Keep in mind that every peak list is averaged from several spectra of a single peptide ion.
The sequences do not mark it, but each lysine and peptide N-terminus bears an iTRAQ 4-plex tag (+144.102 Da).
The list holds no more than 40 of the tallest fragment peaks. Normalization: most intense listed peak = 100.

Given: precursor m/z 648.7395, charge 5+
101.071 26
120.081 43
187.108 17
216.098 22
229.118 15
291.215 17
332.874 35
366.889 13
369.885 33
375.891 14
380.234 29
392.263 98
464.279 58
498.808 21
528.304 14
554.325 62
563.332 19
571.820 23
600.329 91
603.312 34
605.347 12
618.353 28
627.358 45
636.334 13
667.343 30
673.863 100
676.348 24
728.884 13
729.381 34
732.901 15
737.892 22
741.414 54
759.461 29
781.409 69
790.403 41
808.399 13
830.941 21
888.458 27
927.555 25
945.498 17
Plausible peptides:
* KLGGDVS[Phospho]PTQIDVSQFGSFKEDTK 0.99
Formula: C129[13C]12H228N33[15N]4O47P
Calculated mass: 3238.6610 Da
Share of listed intensity explained: 80%
Bond coverage: 13 of 23
Order not shown by the fragments: K1-D5, V6-Q10, F19-K20, E21-D22
Ion assignments: 673.863 -> y9++ | 392.263 -> y2 | 600.329 -> y8++ | 781.409 -> y11++ | 464.279 -> b7-H3PO4++ | 741.414 -> b12-H3PO4++ | 627.358 -> b10-H3PO4++ | 120.081 -> imm F | 790.403 -> b12++ | 603.312 -> b9-H2O++ | 729.381 -> y10-NH3++ | 667.343 -> b10-H2O++ | 759.461 -> b5 | 380.234 -> b5++ | 888.458 -> y13++ | 101.071 -> imm Q | 927.555 -> b7-H3PO4 | 676.348 -> b10++ | 571.820 -> y7++ | 737.892 -> y10++ | 216.098 -> int. SQ | 830.941 -> y12++ | 563.332 -> b9-H3PO4++ | 291.215 -> y1 | 187.108 -> int. VS | 229.118 -> int. ID | 528.304 -> y6++ | 728.884 -> y10-H2O++ | 636.334 -> y4

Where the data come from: Source species: Mus musculus. Frag. method: HCD.